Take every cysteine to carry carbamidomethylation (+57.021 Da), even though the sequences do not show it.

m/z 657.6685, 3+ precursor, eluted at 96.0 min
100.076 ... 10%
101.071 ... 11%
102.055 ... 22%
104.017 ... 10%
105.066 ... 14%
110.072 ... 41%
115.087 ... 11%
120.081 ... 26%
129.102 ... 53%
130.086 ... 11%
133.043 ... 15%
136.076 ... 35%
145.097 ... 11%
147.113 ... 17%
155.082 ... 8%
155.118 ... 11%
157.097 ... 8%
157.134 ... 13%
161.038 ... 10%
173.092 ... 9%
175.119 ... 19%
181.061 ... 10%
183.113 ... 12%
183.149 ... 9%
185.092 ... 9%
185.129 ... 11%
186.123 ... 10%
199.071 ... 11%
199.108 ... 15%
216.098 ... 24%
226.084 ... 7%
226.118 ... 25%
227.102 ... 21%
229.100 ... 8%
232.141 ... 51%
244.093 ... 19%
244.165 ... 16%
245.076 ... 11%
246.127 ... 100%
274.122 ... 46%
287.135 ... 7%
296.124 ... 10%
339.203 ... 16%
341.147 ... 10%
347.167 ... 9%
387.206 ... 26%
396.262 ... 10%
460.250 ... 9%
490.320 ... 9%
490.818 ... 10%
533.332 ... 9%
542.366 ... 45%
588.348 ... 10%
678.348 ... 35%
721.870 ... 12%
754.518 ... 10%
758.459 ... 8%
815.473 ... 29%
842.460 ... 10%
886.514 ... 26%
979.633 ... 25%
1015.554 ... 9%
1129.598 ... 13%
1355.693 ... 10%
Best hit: CLLAASPENEAGGLKLDGR (confidence 0.99)
Modifications: only the fixed ones
Chemical formula: C82H139N25O29S
Intensity explained: 40%
Backbone bonds with an ion: 14 of 18
Protein's organism: Homo sapiens
Observed mass: 1969.984 Da
Order not fixed by the main ion series: C1-L2, P7-E8, G13-L14
Fragment matches: 102.055 = E immonium; 133.043 = a1; 175.119 = y1; 232.141 = y2; 246.127 = a2; 274.122 = b2; 341.147 = int(PEN); 347.167 = y3; 387.206 = b3; 460.250 = y4; 588.348 = y5; 678.348 = y13(2+); 721.870 = y14(2+); 758.459 = y7; 815.473 = y8; 886.514 = y9; 1015.554 = y10; 1129.598 = y11; 1355.693 = y13
Probable second peptide in the scan: ATNESEDEIPQLVPIGKK/3 at m/z 656.68, with 147.113 = y1; 173.092 = b2; 287.135 = b3; 542.366 = y5; 754.518 = y7; 979.633 = y9

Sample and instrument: This one is from Homo sapiens. Recorded for this sample: material: peripheral blood mononuclear cells; treatment: untreated control; extract: nuclear proteins; method: Q Exactive LC-MS/MS. The peptides come from proteins digested with trypsin. Fragmentation mode: HCD.